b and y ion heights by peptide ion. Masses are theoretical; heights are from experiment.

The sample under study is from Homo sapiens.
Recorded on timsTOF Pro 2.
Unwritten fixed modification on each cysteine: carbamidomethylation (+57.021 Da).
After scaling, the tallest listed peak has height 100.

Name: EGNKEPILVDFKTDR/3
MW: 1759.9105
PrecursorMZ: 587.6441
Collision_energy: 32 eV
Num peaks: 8
441.240 100 b8++
497.272 43 y8++
519.289 14 y4
602.340 52 y10++
666.357 54 y5
781.384 72 y6
980.541 30 b9
993.536 16 y8

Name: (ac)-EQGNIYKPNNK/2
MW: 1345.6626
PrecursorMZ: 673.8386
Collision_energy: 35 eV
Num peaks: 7
375.199 81 y3
472.251 89 y4
600.346 22 y5
763.410 100 y6
876.494 52 y7
972.479 83 b8
1047.558 43 y9

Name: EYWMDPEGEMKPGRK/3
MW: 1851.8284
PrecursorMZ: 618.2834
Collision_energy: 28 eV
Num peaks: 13
457.288 28 y4
479.193 12 b3
516.269 17 y9++
564.795 88 y10++
585.383 5 y5
622.309 100 y11++
687.829 28 y12++
716.424 37 y6
780.869 46 y13++
862.400 28 y14++
902.488 16 y8
1031.530 5 y9
1128.583 17 y10